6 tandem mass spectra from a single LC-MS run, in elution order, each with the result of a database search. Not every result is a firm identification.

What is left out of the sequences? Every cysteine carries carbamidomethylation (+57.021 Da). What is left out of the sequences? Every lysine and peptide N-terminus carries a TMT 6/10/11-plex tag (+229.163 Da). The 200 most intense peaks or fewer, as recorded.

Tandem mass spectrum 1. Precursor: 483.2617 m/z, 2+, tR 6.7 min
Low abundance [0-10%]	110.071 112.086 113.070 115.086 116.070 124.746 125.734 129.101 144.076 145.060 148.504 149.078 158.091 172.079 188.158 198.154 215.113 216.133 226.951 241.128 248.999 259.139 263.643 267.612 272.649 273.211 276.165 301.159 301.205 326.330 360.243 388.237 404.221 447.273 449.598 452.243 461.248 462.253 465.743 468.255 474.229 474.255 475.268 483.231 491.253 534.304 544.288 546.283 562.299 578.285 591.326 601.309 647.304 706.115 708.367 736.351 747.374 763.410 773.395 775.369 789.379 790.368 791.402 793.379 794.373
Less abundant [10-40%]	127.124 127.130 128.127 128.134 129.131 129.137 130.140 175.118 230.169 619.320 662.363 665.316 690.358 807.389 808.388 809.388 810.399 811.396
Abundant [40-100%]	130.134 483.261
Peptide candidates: {"ASSSGATR": "firm, 99%"}
Bond coverage: 7 of 7; Precursor neutral mass: 964.509 Da
Peak labels: 483.26 is precursor^2, 130.13 is reporter, 127.13 is reporter, 175.12 is y1, 128.13 is reporter, 619.32 is b5, 129.14 is reporter, 690.36 is b6, 129.13 is reporter, 127.12 is reporter, 230.17 is intact tag, 130.14 is reporter, 662.36 is a6, 128.13 is reporter, 665.32 is y7, 259.14 is y2-17, 158.09 is y1-17, 474.26 is precursor-18^2, 562.30 is b4, 273.21 is a1, 301.21 is b1, 791.40 is b7, 112.09 is Imm-R-17, 475.27 is b3, 388.24 is b2, 578.29 is y6, 601.31 is b5-18, 763.41 is a7, 276.17 is y2, 491.25 is y5, 591.33 is a5, 544.29 is b4-18, 360.24 is a2, 474.23 is y5-17, 534.30 is a4, 773.40 is b7-18, 447.27 is a3, 647.30 is y7-18, 404.22 is y4, 145.06 is SG internal

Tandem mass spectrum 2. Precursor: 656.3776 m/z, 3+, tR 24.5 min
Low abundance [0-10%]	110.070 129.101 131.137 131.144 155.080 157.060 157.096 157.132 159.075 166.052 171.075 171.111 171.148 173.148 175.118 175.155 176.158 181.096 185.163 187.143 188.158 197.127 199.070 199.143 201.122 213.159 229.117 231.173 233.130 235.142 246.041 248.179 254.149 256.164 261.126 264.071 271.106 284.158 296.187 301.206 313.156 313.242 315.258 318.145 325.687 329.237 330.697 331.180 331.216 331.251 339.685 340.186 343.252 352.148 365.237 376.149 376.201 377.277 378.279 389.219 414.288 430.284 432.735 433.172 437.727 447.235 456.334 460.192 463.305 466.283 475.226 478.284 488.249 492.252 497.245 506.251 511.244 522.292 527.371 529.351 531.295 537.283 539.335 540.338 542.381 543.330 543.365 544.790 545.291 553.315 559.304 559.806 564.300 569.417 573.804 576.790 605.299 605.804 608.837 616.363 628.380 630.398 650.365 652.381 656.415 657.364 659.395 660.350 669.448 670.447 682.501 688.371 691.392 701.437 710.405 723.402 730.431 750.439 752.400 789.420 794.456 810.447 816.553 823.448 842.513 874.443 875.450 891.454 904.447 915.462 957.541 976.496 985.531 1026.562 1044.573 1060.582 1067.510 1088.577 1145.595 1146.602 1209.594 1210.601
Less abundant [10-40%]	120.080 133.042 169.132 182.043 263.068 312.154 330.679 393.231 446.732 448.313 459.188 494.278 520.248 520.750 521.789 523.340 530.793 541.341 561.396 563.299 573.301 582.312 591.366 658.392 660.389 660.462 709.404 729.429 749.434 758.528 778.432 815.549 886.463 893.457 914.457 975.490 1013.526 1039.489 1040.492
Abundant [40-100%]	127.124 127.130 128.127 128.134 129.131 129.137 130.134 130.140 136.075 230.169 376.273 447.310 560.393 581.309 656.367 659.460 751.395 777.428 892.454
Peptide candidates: {"YTSPVDM[Oxidation]LGVVLAK": "firm, 99%"}
Bond coverage: 12 of 13; Precursor neutral mass: 1966.111 Da
Peak labels: 447.31 is y2, 892.45 is b6, 581.31 is b3, 560.39 is y3, 376.27 is y1, 129.14 is reporter, 130.14 is reporter, 130.13 is reporter, 128.13 is reporter, 129.13 is reporter, 230.17 is intact tag, 659.46 is y4, 777.43 is b5, 136.08 is Imm-Y, 128.13 is reporter, 127.13 is reporter, 127.12 is reporter, 1039.49 is b7, 263.07 is DM[Oxidation] internal, 893.46 is b6+i, 312.15 is PVD internal, 563.30 is b3-18, 815.55 is y6, 749.43 is a5, 582.31 is b3+i, 494.28 is b2, 561.40 is y3+i, 975.49 is b7-64, 1040.49 is b7+i, 778.43 is b5+i, 169.13 is PV-28 internal, 660.46 is y4+i, 758.53 is y5, 393.23 is b1, 448.31 is y2+i, 459.19 is PVDM[Oxidation] internal, 377.28 is y1+i, 129.10 is GV-28 internal, 1209.59 is b9, 1145.60 is b9-64, 197.13 is PV internal, 430.28 is y2-17, 185.16 is VL-28 internal, 816.55 is y6+i, 874.44 is b6-18, 564.30 is b3-18+i, 553.32 is a3, 261.13 is M[Oxidation]L internal, 171.15 is VV-28 internal, 256.16 is GVV internal, 365.24 is a1, 376.15 is DM[Oxidation]L internal, 231.17 is intact tag+i, 157.10 is GV internal, 1210.60 is b9+i, 199.14 is VV internal, 233.13 is M[Oxidation]L-28 internal, 131.14 is reporter, 284.16 is SPV internal, 976.50 is b7-64+i, 750.44 is a5+i, 378.28 is y1+2i, 264.07 is DM[Oxidation] internal+i, 213.16 is VL internal, 318.15 is M[Oxidation]LG internal, 466.28 is a2, 1088.58 is b8-64, 171.11 is LG internal, 313.16 is PVD internal+i, 131.14 is reporter, 660.35 is b4-18, 460.19 is PVDM[Oxidation] internal+i, 1146.60 is b9-64+i, 875.45 is b6-18+i, 543.37 is y3-17, 433.17 is DM[Oxidation]LG internal, 542.38 is y3-18

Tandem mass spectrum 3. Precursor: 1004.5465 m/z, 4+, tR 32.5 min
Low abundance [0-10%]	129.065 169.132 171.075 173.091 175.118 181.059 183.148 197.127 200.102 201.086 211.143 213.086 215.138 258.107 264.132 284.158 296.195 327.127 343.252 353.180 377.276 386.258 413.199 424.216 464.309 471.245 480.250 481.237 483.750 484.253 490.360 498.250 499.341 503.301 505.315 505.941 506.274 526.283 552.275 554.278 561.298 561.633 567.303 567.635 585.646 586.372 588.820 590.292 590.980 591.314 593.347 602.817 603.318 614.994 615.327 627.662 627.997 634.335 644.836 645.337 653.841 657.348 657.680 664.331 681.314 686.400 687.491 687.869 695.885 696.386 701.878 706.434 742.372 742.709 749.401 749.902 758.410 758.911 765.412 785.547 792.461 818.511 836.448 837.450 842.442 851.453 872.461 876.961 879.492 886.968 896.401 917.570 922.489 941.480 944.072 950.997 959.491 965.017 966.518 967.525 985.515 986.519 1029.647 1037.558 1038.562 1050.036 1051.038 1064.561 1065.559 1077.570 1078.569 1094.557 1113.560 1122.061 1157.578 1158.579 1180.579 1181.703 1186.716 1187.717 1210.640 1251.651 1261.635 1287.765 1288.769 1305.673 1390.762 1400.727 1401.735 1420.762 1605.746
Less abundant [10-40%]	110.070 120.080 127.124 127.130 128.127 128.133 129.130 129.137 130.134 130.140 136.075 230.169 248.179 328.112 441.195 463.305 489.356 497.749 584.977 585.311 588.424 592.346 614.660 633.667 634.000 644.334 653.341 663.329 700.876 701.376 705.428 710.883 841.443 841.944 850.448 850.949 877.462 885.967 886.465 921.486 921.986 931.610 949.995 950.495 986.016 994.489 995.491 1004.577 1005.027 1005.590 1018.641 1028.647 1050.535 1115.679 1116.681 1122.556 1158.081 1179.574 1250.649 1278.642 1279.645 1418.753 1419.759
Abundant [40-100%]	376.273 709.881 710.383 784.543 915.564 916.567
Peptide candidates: {"SSVCPPHPLTLPPSAAGAESGALTSLTASIPLLESK": "firm, 99%"}
Bond coverage: 25 of 35; Precursor neutral mass: 4014.157 Da
Peak labels: 915.56 is y6, 709.88 is b11^2, 916.57 is y6+i, 376.27 is y1, 710.38 is b11^2+i, 130.13 is reporter, 230.17 is intact tag, 129.14 is reporter, 127.13 is reporter, 128.13 is reporter, 129.13 is reporter, 127.12 is reporter, 700.88 is b11-18^2, 128.13 is reporter, 130.14 is reporter, 463.31 is y2, 701.38 is b11-18^2+i, 994.49 is b7, 921.49 is b16^2, 921.99 is b16^2+i, 950.50 is b17^2+i, 886.47 is b15^2+i, 644.33 is b10-18^2, 1418.75 is b11, 705.43 is y4, 986.02 is b18^2+i, 1115.68 is y8, 1419.76 is b11+i, 950.00 is b17^2, 710.88 is b11^2+2i, 592.35 is y3, 885.97 is b15^2, 663.33 is b4, 841.94 is b14-18^2+i, 1158.08 is b22^2+i, 653.34 is b10^2, 841.44 is b14-18^2, 1050.54 is b19^2+i, 850.45 is b14^2, 850.95 is b14^2+i, 995.49 is b7+i, 1116.68 is y8+i, 1028.65 is y7, 110.07 is Imm-H, 877.46 is b15-18^2+i, 497.75 is b7^2, 644.84 is b10-18^2+i, 1287.77 is y10, 197.13 is LT-18 internal, 917.57 is y6+2i, 985.52 is b18^2, 922.49 is b16^2+2i, 183.15 is PL-28 internal, 951.00 is b17^2+2i, 876.96 is b15-18^2, 211.14 is PL internal, 602.82 is b9^2, 886.97 is b15^2+2i, 1186.72 is y9, 1050.04 is b19^2, 758.41 is b12^2, 653.84 is b10^2+i, 701.88 is b11-18^2+2i, 1288.77 is y10+i, 424.22 is PPSAA internal, 1029.65 is y7+i, 498.25 is b7^2+i, 758.91 is b12^2+i, 1122.06 is b21^2, 481.24 is PPSAAG internal, 1187.72 is y9+i, 1390.76 is a11, 1158.58 is b22^2+2i, 377.28 is y1+i, 1305.67 is b10, 1051.04 is b19^2+2i, 353.18 is PPSA internal, 986.52 is b18^2+2i, 129.07 is AG internal, 1157.58 is b22^2, 1420.76 is b11+2i, 215.14 is LT internal, 706.43 is y4+i, 603.32 is b9^2+i, 664.33 is b4+i, 851.45 is b14^2+2i, 201.09 is AE internal, 818.51 is y5, 593.35 is y3+i, 464.31 is y2+i, 749.40 is b12-18^2, 749.90 is b12-18^2+i, 200.10 is AAG internal, 258.11 is GAE internal, 645.34 is b10-18^2+2i, 173.09 is TA internal, 742.37 is b5-18, 503.30 is b3, 842.44 is b14-18^2+2i

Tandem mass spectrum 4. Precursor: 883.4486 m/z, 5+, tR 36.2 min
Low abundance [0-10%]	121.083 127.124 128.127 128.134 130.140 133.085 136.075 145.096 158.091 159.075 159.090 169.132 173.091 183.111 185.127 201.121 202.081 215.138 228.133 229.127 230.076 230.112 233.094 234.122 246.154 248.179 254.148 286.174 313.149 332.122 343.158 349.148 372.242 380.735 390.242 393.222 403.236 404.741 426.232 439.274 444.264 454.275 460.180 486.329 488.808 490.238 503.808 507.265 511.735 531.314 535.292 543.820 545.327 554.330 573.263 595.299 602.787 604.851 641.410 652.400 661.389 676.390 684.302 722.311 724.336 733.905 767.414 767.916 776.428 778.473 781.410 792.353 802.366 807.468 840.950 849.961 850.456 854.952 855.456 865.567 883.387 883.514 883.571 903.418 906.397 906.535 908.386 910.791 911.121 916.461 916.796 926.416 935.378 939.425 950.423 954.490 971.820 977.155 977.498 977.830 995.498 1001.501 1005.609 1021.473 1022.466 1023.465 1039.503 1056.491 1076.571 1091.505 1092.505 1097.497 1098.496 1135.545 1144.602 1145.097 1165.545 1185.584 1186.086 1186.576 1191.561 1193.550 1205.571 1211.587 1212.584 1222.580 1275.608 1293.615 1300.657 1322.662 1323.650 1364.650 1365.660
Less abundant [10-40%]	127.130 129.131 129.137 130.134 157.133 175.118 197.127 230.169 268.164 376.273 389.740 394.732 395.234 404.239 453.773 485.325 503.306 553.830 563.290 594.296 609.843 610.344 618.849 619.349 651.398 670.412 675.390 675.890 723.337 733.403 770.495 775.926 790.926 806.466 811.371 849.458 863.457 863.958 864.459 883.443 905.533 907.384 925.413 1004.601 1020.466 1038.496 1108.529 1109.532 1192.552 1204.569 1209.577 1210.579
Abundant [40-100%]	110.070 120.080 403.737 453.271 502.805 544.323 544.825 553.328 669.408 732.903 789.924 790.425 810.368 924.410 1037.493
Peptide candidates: {"AALPSHVVTMLDNFPTNLHP[Oxidation]M[Oxidation]SQLSAAVTALNSESNFAR": "tentative, 45%", "AALPSHVVTMLDNFPTNLH[Oxidation]PM[Oxidation]SQLSAAVTALNSESNFAR": "speculative, 30%", "AALPSHVVTMLDNFP[Oxidation]TNLHPM[Oxidation]SQLSAAVTALNSESNFAR": "speculative, 15%"}
Too few site-determining ions to place the modification firmly.
Precursor neutral mass: 4412.207 Da
Peak labels for the first candidate: 403.74 is b6^2, 544.32 is b9-18^2, 924.41 is y8, 453.27 is b7^2, 110.07 is Imm-H, 553.33 is b9^2, 120.08 is Imm-F, 732.90 is b12^2, 789.92 is b13^2, 502.81 is b8^2, 810.37 is y7, 669.41 is b5, 544.83 is b9-18^2+i, 790.43 is b13^2+i, 1037.49 is y9, 863.46 is b14^2, 883.44 is precursor^5, 733.40 is b12^2+i, 1209.58 is y11, 863.96 is b14^2+i, 925.41 is y8+i, 404.24 is b6^2+i, 453.77 is b7^2+i, 594.30 is y5, 1108.53 is y10, 394.73 is b6-18^2, 609.84 is b10-18^2, 553.83 is b9^2+i, 485.33 is b3, 907.38 is y8-17, 723.34 is y6, 175.12 is y1, 503.31 is b8^2+i, 1038.50 is y9+i, 618.85 is b10^2, 806.47 is b6, 1210.58 is y11+i, 675.39 is b11^2, 864.46 is b14^2+2i, 610.34 is b10-18^2+i, 675.89 is b11^2+i, 905.53 is b7, 811.37 is y7+i, 230.17 is intact tag, 1109.53 is y10+i, 129.14 is reporter, 127.13 is reporter, 129.13 is reporter, 157.13 is AL-28 internal, 268.16 is TAL-18 internal, 1020.47 is y9-17, 1004.60 is b8, 619.35 is b10^2+i, 651.40 is b5-18, 670.41 is b5+i, 790.93 is b13^2+2i, 563.29 is PTNLH internal, 130.13 is reporter, 395.23 is b6-18^2+i, 1192.55 is y11-17, 733.91 is b12^2+2i, 545.33 is b9-18^2+2i, 908.39 is y8-17+i, 127.12 is reporter, 128.13 is reporter, 128.13 is reporter, 1211.59 is y11+2i, 173.09 is TA internal, 246.15 is y2, 595.30 is y5+i, 145.10 is TA-28 internal, 1091.51 is y10-17, 393.22 is y3, 130.14 is reporter, 1145.10 is b19^2+i, 228.13 is NL internal, 906.40 is y8-18, 1021.47 is y9-17+i, 372.24 is b2, 724.34 is y6+i, 807.47 is b6+i, 507.27 is y4, 230.08 is DN internal, 1212.58 is y11+3i, 926.42 is y8+2i, 454.28 is b7^2+2i, 202.08 is NS internal, 185.13 is AL internal, 286.17 is TAL internal, 183.11 is VT-18 internal, 426.23 is PTNL internal, 486.33 is b3+i, 1193.55 is y11-17+i, 1144.60 is b19^2, 404.74 is b6^2+2i, 1005.61 is b8+i, 503.81 is b8^2+2i, 490.24 is y4-17, 854.95 is b14-17^2, 158.09 is y1-17, 906.54 is b7+i, 233.09 is TM internal, 1039.50 is y9+2i, 778.47 is a6, 855.46 is b14-17^2+i, 313.15 is PTN internal, 676.39 is b11^2+2i, 652.40 is b5-18+i, 1092.51 is y10-17+i, 121.08 is Imm-F+i, 792.35 is y7-18, 1191.56 is y11-18, 201.12 is VT internal, 444.26 is b7-18^2, 343.16 is LDN internal, 159.08 is SA internal, 641.41 is a5, 781.41 is b13-17^2, 554.33 is b9^2+2i, 349.15 is SNF internal, 229.13 is y2-17, 230.11 is SAA internal

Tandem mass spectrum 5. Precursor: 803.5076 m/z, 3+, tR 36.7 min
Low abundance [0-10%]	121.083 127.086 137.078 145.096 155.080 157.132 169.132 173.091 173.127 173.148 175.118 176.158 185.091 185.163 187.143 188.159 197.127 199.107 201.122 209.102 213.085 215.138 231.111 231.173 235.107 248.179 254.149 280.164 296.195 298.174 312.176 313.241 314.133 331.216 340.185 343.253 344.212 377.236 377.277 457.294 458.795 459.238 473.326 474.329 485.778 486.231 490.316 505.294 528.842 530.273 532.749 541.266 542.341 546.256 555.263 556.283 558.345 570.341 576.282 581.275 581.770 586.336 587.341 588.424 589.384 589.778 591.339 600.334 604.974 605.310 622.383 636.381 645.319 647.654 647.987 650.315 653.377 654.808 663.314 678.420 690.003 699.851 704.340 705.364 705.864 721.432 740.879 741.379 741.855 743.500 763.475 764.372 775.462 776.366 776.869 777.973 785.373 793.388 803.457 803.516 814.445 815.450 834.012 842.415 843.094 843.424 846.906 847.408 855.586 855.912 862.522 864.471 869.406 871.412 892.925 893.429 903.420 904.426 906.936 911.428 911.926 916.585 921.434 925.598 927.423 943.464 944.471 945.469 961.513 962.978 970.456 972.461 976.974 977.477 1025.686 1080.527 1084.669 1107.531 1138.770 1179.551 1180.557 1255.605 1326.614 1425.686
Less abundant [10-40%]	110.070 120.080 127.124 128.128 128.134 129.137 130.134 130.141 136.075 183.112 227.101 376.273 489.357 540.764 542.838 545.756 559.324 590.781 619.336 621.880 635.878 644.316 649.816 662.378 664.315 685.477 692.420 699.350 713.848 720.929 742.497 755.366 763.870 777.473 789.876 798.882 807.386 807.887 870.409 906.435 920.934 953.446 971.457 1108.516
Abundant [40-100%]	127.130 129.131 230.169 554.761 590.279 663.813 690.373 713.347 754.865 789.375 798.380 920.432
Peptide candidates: {"TIDKPAWLGLLGPVIK": "good, 90%"}
Bond coverage: 13 of 15; Precursor neutral mass: 2407.501 Da
Peak labels: 230.17 is intact tag, 127.13 is reporter, 129.13 is reporter, 127.12 is reporter, 129.14 is reporter, 130.13 is reporter, 128.13 is reporter, 128.13 is reporter, 720.93 is b9^2, 130.14 is reporter, 376.27 is y1, 742.50 is y5, 489.36 is y2, 635.88 is b7^2, 692.42 is b8^2, 685.48 is y4, 542.84 is b6^2, 559.32 is b3, 777.47 is b10^2, 721.43 is b9^2+i, 855.59 is y6, 1025.69 is y8, 458.80 is b4^2, 834.01 is b11^2, 916.59 is b4, 231.17 is intact tag+i, 777.97 is b10^2+i, 588.42 is y3, 331.22 is b1, 377.28 is y1+i, 862.52 is b12^2, 636.38 is b7^2+i, 925.60 is y13^2, 1138.77 is y9, 1084.67 is b6, 743.50 is y5+i

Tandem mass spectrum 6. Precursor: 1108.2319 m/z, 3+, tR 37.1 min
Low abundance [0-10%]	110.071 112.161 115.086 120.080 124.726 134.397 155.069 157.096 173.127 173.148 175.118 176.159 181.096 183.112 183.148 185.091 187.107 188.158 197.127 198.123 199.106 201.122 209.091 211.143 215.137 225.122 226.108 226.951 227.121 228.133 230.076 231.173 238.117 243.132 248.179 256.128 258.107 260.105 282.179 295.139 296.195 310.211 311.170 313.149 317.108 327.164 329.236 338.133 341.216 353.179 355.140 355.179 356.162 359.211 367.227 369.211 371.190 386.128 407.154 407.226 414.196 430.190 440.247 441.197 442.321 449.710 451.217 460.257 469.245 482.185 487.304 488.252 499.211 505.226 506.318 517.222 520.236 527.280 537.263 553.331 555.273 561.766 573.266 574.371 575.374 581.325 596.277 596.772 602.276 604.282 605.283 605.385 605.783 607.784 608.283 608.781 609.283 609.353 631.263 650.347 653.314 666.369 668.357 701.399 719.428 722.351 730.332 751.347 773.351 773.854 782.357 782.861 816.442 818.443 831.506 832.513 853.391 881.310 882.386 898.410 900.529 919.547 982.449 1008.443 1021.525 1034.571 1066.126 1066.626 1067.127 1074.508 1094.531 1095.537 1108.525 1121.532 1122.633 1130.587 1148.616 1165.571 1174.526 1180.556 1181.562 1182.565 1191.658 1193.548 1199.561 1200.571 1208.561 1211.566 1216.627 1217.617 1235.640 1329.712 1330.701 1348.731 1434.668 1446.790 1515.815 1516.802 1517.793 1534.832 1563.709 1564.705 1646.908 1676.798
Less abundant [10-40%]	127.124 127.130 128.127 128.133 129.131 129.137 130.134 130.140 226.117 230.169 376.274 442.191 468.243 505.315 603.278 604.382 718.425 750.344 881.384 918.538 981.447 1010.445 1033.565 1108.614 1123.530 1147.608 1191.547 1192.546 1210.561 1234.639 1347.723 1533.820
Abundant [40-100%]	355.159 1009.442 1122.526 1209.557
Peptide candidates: {"EEDFMQLSPQELISVISNDSLNVEK": "firm, 99%"}
Bond coverage: 23 of 24; Precursor neutral mass: 3321.674 Da
Peak labels: 1209.56 is b8, 1009.44 is b6, 355.16 is PQE internal, 1122.53 is b7, 226.12 is PQ internal, 881.38 is b5, 750.34 is b4, 376.27 is y1, 1210.56 is b8+i, 505.32 is y2, 230.17 is intact tag, 129.14 is reporter, 1234.64 is y9, 603.28 is b3, 127.12 is reporter, 1191.55 is b8-18, 718.43 is y4, 129.13 is reporter, 127.13 is reporter, 128.13 is reporter, 130.13 is reporter, 918.54 is y6, 468.24 is PQEL internal, 1347.72 is y10, 1010.45 is b6+i, 128.13 is reporter, 604.38 is y3, 130.14 is reporter, 1123.53 is b7+i, 1147.61 is y8, 1533.82 is y12, 442.19 is SPQE internal, 1033.57 is y7, 981.45 is a6, 1192.55 is b8-18+i, 831.51 is y5, 1235.64 is y9+i, 1181.56 is a8, 1094.53 is a7, 258.11 is QE internal, 1217.62 is y9-17, 882.39 is b5+i, 751.35 is b4+i, 853.39 is a5, 1563.71 is b11, 1348.73 is y10+i, 198.12 is PQ-28 internal, 356.16 is PQE internal+i, 201.12 is LS internal, 919.55 is y6+i, 120.08 is Imm-F, 1330.70 is y10-17, 359.21 is b1, 488.25 is b2, 1516.80 is y12-17, 1211.57 is b8+2i, 1446.79 is y11, 668.36 is PQELIS internal, 719.43 is y4+i, 371.19 is QEL internal, 506.32 is y2+i, 605.39 is y3+i, 187.11 is SV internal, 1434.67 is b10, 982.45 is a6+i, 1216.63 is y9-18, 313.15 is SPQ internal, 317.11 is SND internal, 1034.57 is y7+i, 701.40 is y4-17, 1148.62 is y8+i, 722.35 is a4, 1534.83 is y12+i, 295.14 is SPQ-18 internal, 1130.59 is y8-17, 1182.57 is a8+i, 1676.80 is b12, 487.30 is y2-18, 183.11 is LS-18 internal, 581.33 is PQELI internal, 227.12 is PQ internal+i, 185.09 is SP internal, 225.12 is EL-18 internal, 173.13 is LS-28 internal, 604.28 is b3+i, 243.13 is EL internal, 228.13 is LN internal, 1646.91 is y13, 469.25 is PQEL internal+i, 260.11 is MQ internal, 1095.54 is a7+i, 230.08 is ND internal, 1329.71 is y10-18, 157.10 is SP-28 internal, 1515.82 is y12-18, 231.17 is intact tag+i, 430.19 is ISND internal, 215.14 is EL-28 internal, 1564.71 is b11+i, 1517.79 is y12-17+i, 832.51 is y5+i, 353.18 is QEL-18 internal, 900.53 is y6-18, 460.26 is a2, 1193.55 is b8-18+2i

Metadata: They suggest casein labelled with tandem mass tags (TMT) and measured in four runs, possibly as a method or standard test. The digesting enzyme was trypsin. Acquired with HCD fragmentation.